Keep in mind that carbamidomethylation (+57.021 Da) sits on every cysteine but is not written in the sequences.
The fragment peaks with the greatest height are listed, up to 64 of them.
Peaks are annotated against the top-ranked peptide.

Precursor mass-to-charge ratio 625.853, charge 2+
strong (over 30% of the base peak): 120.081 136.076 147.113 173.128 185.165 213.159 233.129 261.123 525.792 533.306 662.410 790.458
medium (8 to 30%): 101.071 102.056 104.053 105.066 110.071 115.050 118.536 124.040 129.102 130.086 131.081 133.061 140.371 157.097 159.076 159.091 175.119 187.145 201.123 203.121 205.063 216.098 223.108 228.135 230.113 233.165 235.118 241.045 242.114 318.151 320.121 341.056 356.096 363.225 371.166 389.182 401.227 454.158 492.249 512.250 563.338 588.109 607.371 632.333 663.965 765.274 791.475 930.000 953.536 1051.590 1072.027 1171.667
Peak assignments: no ion series assigned
Likeliest peptide: unknown

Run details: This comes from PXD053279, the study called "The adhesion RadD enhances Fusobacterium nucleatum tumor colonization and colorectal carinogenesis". Sample organism: Homo sapiens. Conditions of this sample: strain: HCT116 (prey membrane proteins); material: streptavidin pull-down eluate; genotype: wild type F. nucleatum bait; treatment: bait: biotinylated F. nucleatum membrane proteins. The digest was prepared with trypsin. The instrument was Q Exactive HF, and the fragmentation method was HCD.